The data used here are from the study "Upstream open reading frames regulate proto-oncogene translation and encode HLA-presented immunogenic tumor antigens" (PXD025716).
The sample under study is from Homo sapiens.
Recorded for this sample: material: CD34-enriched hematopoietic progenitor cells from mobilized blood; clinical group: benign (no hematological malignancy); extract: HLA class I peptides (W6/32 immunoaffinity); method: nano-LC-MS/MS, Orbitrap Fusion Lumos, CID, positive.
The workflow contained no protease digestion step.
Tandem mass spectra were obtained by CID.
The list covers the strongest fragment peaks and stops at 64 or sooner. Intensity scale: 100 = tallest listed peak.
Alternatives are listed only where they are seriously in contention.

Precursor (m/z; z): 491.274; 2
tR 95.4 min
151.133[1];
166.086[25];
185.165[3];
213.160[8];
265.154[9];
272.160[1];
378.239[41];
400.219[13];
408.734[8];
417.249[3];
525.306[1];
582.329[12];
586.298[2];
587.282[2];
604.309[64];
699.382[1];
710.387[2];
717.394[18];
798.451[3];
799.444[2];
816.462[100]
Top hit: TGLQGFLVF - 99%
Molecular formula: C48H72N10O12 | Calculated mass: 980.5331 Da | Explained intensity: 96% | Bonds covered: 6 of 8 | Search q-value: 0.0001 | Neutral mass: 980.533 Da | Stretches of unproven order: T1-L3
Peaks accounted for: 166.086 (y(1)) | 185.165 (int LV-CO) | 213.160 (int LV) | 265.154 (y(2)) | 272.160 (b(3)) | 378.239 (y(3)) | 400.219 (b(4)) | 417.249 (int GFLV) | 525.306 (y(4)) | 582.329 (y(5)) | 586.298 (b(6)-H2O) | 587.282 (b(6)-NH3) | 604.309 (b(6)) | 699.382 (b(7)-H2O) | 710.387 (y(6)) | 717.394 (b(7)) | 798.451 (b(8)-H2O) | 816.462 (b(8))